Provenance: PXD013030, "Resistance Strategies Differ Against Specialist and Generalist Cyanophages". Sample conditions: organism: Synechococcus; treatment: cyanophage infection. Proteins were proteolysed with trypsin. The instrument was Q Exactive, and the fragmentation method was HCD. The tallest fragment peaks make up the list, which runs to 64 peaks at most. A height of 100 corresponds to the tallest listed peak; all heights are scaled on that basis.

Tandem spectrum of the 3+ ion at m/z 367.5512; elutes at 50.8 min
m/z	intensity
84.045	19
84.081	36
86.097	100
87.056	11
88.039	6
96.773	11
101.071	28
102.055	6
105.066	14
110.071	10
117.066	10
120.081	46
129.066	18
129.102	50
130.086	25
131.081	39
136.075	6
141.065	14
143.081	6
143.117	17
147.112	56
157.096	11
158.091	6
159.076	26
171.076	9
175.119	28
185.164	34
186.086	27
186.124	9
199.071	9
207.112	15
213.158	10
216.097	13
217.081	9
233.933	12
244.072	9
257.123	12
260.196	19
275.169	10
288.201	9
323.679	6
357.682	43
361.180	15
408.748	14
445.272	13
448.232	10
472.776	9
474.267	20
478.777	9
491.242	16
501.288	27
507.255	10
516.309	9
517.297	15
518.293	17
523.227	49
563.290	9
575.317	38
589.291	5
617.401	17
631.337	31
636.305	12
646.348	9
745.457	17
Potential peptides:
  VGGAAQTK[+57.0215]AIK	0.70
  something else	0.30
Neutral mass: 1099.632 Da
Annotated peaks: 84.045 (Imm-Q-17), 84.081 (Imm-K-17), 86.097 (Imm-L/I), 101.071 (Imm-Q), 129.102 (a2), 130.086 (y1-17), 147.112 (y1), 157.096 (b2), 186.086 (int GGA), 186.124 (a3), 257.123 (int GGAA), 260.196 (y2), 408.748 (y7^2+), 472.776 (y9^2+), 501.288 (y10^2+), 617.401 (y5), 745.457 (y6)